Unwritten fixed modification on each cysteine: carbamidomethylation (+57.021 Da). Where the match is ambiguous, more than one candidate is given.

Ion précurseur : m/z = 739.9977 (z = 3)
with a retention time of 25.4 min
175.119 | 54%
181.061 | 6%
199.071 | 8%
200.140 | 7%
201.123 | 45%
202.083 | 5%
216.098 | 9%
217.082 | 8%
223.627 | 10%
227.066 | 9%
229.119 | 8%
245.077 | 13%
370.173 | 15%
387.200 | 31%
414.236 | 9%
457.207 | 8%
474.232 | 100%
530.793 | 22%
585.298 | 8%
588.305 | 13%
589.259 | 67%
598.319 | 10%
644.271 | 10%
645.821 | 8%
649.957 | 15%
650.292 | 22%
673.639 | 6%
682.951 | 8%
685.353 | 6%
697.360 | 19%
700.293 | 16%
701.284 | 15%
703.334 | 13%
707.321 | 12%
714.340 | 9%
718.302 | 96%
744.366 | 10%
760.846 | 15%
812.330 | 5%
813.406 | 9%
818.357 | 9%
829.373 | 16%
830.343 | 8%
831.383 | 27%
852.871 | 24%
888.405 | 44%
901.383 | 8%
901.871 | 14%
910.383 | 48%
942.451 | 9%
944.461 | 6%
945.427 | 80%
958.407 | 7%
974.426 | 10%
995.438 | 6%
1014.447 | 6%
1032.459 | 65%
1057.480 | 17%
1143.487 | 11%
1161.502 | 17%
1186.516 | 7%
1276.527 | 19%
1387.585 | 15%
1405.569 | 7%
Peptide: DLKGPSSQEDESGGLEDSPDR
Certainty: very strong
PTMs: none | Theoretical neutral mass: 2216.9669 Da | Intensity explained: 69% | Bonds covered: 16 of 20 | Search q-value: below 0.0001 | Protein match: Band 4.1-like protein 1 (Epb41l1, Q9Z2H5) | Position in protein: 660-680 | Organism: Mus musculus | Observed mass: 2216.971 Da
Marked peaks: 474.23 (y4), 718.30 (y6), 945.43 (y9), 589.26 (y5), 1032.46 (y10), 175.12 (y1), 201.12 (a2), 888.41 (y8), 387.20 (y3), 831.38 (y7), 1276.53 (y12), 1161.50 (y11), 1057.48 (b10), 700.29 (y6-H2O), 370.17 (y3-NH3), 1387.59 (b14), 245.08 (internal ED), 1143.49 (y11-H2O), 598.32 (b6), 813.41 (b8), 942.45 (b9), 216.10 (internal SQ), 414.24 (b4), 227.07 (internal ED-H2O), 217.08 (internal ES), 457.21 (y4-NH3), 199.07 (internal ES-H2O), 229.12 (b2), 1186.52 (b11), 1405.57 (y13), 685.35 (b7), 995.44 (y19++), 1014.45 (y10-H2O), 202.08 (internal SGG)

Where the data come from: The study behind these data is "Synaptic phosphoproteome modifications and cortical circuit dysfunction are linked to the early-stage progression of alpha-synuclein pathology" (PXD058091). Material from Mus musculus was analysed. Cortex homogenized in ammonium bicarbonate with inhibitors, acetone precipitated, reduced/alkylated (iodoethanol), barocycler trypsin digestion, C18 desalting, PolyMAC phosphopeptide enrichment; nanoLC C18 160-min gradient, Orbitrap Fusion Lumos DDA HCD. The sample: strain: C57; material: sensorimotor cortex homogenate; treatment: alpha-synuclein preformed fibrils; time: 3 months post-injection; extract: phosphopeptide enrichment (PolyMAC). The digest was prepared with trypsin. Spectra were recorded on Orbitrap Fusion Lumos using HCD fragmentation.